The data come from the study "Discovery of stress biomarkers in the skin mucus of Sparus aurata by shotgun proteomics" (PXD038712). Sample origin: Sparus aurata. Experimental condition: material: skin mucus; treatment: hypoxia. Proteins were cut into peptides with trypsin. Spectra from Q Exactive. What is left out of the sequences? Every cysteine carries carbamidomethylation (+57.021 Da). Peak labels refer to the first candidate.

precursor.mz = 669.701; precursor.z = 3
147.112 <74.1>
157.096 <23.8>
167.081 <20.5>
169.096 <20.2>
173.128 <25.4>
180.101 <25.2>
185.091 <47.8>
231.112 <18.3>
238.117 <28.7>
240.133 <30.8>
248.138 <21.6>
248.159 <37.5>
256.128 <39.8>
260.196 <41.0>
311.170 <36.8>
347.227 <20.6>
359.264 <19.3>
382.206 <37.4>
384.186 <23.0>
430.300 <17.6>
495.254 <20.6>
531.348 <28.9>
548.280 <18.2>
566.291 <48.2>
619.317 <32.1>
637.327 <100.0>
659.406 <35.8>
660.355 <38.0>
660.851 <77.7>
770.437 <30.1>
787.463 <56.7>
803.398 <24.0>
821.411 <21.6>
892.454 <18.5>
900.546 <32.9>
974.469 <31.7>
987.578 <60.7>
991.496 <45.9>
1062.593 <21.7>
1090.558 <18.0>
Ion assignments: 147.112 [y(1)] | 260.196 [y(2)] | 359.264 [y(3)] | 430.300 [y(4)] | 531.348 [y(5)] | 659.406 [y(6)] | 787.463 [y(7)] | 900.546 [y(8)] | 987.578 [y(9)] | 185.091 [b(2)] | 256.128 [b(3)] | 495.254 [b(6)] | 566.291 [b(7)] | 637.327 [b(8)] | 821.411 [b(10)] | 892.454 [b(11)] | 770.437 [y(7)-NH3] | 167.081 [b(2)-H2O] | 238.117 [b(3)-H2O] | 548.280 [b(7)-H2O] | 619.317 [b(8)-H2O] | 803.398 [b(10)-H2O] | 157.096 [a(2)] | 169.096 [int(PA)] | 240.133 [int(APA)] | 311.170 [int(APAA)] | 382.206 [int(PAAAA)] | 384.186 [int(PSAQ)]
Best match: SPAPAAAAPSAQSLQQTAVLK
Probability correct: 99%
Modified residues: none; Calculated monoisotopic mass: 2006.0797 Da; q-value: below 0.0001; From protein: Host cell factor 1 (hcfc1a, A0A671W5X0); Protein's organism: Sparus aurata